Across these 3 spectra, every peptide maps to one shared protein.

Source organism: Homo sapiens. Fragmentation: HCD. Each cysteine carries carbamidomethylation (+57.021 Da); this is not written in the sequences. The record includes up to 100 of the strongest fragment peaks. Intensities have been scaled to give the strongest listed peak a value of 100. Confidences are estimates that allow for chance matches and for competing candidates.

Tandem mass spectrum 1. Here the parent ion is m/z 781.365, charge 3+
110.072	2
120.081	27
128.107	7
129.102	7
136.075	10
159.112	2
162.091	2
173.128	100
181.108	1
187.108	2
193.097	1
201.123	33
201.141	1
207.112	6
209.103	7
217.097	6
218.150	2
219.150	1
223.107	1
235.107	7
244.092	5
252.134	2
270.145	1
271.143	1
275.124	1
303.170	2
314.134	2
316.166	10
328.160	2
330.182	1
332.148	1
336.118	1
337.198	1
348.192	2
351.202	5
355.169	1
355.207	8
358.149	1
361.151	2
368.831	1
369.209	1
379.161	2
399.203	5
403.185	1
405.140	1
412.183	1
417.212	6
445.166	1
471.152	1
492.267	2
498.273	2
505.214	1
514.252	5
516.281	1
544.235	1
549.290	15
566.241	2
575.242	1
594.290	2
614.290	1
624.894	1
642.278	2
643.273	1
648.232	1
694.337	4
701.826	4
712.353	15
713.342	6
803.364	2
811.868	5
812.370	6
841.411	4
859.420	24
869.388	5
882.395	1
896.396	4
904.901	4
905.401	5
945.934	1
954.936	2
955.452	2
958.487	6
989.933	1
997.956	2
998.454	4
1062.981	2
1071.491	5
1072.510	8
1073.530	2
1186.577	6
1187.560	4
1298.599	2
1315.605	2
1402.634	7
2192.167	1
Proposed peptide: TVFSVADGYSENNVFYGHHAK
Match probability: 99%
Fragment annotation:
173.128  a2
201.123  b2
120.081  F immonium
859.420  y7
712.353  y6
549.290  y5
136.075  Y immonium
355.207  y3
235.107  internal-FS
209.103  internal-HA
129.102  y1-H2O
1402.634  y12
958.487  y8
812.370  y14++ isotope
1186.577  y10
417.212  b4-H2O
207.112  internal-FS-CO
217.097  internal-FS-H2O
869.388  y15++
811.868  y14++
905.401  y16++ isotope
1071.491  y19++
244.092  internal-EN
904.901  y16++
896.396  y16-NH3++
701.826  y12++
159.112  internal-SV-CO
1298.599  y11-NH3
348.192  b3
1062.981  b19++
110.072  H immonium
803.364  y14-NH3++
492.267  y4
997.956  y18++
187.108  internal-SV
218.150  y2
328.160  internal-NNV
1315.605  y11
945.934  y17-NH3++
516.281  b5-H2O
337.198  y3-H2O
358.149  internal-YGH
332.148  internal-GHH
445.166  internal-SENN
181.108  internal-HA-CO
403.185  internal-GHHA
330.182  b3-H2O
336.118  internal-DGY
275.124  internal-HH

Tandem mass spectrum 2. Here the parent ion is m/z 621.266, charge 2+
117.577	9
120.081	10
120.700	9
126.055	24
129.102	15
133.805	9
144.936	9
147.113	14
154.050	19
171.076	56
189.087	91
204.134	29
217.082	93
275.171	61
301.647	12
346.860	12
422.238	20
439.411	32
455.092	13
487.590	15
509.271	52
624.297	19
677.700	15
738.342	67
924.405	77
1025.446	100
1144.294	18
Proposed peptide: SETGENDSFAGK
Match probability: 99%
Fragment annotation:
1025.446  y10
217.082  b2
189.087  a2
924.405  y9
738.342  y7
275.171  y3
509.271  y5
204.134  y2
422.238  y4
624.297  y6
129.102  y1-H2O
147.113  y1
120.081  F immonium

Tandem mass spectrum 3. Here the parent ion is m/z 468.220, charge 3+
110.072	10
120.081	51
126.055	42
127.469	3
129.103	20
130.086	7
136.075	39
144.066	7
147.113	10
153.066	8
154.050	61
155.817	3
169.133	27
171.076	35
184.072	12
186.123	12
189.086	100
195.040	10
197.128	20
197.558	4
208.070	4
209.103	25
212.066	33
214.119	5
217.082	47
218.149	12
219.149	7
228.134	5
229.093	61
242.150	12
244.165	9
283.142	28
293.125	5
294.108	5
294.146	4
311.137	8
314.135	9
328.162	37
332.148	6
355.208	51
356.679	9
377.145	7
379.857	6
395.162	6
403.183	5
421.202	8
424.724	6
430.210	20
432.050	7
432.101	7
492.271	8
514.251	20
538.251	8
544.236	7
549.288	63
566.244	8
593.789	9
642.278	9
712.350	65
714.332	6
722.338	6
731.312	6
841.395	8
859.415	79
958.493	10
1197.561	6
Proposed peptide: SENNVFYGHHAK
Match probability: 99%
Fragment annotation:
189.086  a2
859.415  y7
712.350  y6
549.288  y5
229.093  internal-NN
120.081  F immonium
355.208  y3
217.082  b2
136.075  Y immonium
328.162  internal-NNV
283.142  internal-FY-CO
209.103  internal-HA
430.210  y7++
129.103  y1-H2O
186.123  internal-NV-CO
218.149  y2
110.072  H immonium
958.493  y8
147.113  y1
356.679  y6++
593.789  y10++
492.271  y4
311.137  internal-FY
130.086  y1-NH3
544.236  b5
332.148  internal-GHH
214.119  internal-NV
403.183  internal-GHHA

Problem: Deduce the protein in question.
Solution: WD repeat-containing protein 1 (WDR1, O75083).

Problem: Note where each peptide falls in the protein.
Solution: SETGENDSFAGK (351-362), TVFSVADGYSENNVFYGHHAK (514-534), SENNVFYGHHAK (523-534).

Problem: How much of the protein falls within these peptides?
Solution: Of 606 residues, they cover 33 (5%).